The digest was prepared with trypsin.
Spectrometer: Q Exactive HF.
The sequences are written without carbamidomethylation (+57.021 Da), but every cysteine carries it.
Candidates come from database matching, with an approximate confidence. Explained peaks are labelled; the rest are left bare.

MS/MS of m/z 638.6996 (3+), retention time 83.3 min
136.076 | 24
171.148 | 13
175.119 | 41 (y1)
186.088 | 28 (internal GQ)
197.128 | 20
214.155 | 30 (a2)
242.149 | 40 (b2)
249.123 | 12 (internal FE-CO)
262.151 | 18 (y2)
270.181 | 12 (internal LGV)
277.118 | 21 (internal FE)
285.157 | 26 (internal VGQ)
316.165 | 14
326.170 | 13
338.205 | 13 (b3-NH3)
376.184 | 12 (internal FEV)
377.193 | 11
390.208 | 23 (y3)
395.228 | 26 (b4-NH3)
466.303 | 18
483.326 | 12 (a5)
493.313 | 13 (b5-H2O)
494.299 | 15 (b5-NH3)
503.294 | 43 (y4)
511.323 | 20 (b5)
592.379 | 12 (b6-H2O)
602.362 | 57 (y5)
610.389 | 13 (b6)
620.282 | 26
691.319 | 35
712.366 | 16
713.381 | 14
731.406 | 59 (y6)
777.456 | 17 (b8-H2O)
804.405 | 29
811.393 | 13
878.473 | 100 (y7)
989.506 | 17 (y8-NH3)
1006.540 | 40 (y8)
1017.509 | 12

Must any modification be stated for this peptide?
No, none.

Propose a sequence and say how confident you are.
QILGVVGQLQFEVLQSR (confidence 99%)